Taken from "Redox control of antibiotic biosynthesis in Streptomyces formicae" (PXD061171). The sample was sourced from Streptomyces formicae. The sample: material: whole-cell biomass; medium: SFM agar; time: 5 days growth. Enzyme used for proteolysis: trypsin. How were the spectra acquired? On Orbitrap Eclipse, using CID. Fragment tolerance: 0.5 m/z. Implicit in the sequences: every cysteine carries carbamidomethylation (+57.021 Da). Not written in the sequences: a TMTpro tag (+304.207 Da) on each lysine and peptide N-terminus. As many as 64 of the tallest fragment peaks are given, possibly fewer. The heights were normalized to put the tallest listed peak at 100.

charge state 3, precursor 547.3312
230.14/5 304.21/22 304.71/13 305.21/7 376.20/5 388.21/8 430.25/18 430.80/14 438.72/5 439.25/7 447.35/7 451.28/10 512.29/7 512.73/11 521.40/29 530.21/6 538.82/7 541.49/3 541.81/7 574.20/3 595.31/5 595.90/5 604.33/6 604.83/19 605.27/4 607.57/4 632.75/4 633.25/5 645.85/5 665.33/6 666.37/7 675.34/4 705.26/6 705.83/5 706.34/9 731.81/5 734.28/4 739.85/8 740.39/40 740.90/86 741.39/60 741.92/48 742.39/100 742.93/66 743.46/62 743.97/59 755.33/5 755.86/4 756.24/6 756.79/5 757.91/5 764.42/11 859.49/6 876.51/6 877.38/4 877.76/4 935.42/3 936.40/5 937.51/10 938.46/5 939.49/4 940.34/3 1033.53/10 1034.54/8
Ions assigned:
451.28: y1
304.21: y2^2
876.51: y5
438.72: y5^2
376.20: b1
447.35: b2
665.33: b4
764.42: b5
1033.53: b8
595.31: b9^2
877.38: y5+i
Likeliest peptide: AAFAVPGDRK - very likely
Mods: only the fixed ones | Chemical formula: C62[13C]14H124N16[15N]4O19 | Theoretical neutral mass: 1638.9703 Da | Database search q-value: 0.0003 | Protein: asparagine synthase (glutamine-hydrolyzing) (KY5_0162c, A0A291Q0G2) | Residues: 526-535 | Measured neutral mass: 1638.972 Da | Order not fixed by the main ion series: F3-A4, P6-D8